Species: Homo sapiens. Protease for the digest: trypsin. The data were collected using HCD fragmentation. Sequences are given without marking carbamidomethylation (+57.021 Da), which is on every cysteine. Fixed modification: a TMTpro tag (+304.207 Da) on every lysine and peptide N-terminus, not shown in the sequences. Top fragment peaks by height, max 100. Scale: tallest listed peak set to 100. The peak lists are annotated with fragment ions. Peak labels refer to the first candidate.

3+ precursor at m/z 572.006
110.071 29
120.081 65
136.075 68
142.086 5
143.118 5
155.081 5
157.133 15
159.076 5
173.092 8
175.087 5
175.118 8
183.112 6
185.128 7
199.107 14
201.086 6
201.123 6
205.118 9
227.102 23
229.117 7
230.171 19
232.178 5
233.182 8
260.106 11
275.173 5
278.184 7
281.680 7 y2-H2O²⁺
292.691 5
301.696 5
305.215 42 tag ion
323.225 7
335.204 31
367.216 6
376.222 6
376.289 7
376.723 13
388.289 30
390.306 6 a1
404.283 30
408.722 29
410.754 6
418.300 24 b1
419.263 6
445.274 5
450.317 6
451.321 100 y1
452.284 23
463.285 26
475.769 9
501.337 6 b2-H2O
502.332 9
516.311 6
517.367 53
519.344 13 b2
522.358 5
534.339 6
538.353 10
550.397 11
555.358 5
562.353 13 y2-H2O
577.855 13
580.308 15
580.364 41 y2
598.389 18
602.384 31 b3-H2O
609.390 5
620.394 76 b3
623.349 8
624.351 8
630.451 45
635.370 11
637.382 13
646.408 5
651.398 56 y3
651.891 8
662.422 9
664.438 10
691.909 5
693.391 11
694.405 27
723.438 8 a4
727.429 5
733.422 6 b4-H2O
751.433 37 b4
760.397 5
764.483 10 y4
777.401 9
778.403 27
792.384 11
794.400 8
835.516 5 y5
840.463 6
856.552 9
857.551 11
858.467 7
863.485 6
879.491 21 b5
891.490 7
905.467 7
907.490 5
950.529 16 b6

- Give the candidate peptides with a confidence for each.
  LTTMQALAEK
How sure: confident, 99%

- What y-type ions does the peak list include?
  y1, y2, y3, y4 and y5.

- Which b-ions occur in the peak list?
  b1, b2, b3, b4, b5 and b6.

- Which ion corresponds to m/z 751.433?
  m/z 751.433 is labelled b4, which refers to the first 4 residues (LTTM), charge 1+.

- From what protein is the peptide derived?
  Centrosomal protein of 57 kDa (CEP57, Q86XR8), residues 199 to 208.